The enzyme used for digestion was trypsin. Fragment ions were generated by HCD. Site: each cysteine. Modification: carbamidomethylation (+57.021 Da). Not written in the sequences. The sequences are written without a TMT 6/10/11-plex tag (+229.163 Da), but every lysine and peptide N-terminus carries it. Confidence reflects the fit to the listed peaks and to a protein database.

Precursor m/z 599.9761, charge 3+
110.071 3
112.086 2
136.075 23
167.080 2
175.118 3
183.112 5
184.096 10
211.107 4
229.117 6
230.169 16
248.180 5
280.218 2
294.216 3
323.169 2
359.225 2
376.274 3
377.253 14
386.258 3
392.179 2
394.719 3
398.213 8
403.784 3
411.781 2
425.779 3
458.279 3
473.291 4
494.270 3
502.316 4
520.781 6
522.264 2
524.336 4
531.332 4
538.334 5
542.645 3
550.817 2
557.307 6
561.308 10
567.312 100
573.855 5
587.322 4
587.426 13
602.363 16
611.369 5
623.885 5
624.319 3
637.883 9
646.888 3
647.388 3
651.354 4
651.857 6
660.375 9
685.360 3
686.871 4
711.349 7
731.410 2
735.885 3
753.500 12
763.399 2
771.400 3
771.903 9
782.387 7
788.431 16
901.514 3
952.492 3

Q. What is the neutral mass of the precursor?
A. The m/z less the proton mass (1.00728), all multiplied by 3, is 1796.906 Da.

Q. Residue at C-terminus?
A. R (arginine).

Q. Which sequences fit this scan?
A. {"TSLEAGLASSRPGS[+79.9663]R": 0.85, "TSLEAGLASS[+79.9663]RPGSR": 0.05}

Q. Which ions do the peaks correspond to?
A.
- 112.086: imm R-NH3
- 175.118: y1+
- 230.169: tag ion
- 398.213: y4-H3PO4+
- 520.781: y11-H3PO4++
- 531.332: b3+
- 567.312: precursor-H3PO4+++
- 651.857: b11++
- 660.375: b4+
- 685.360: y14-H3PO4++
- 731.410: b5+
- 788.431: b6+
- 901.514: b7+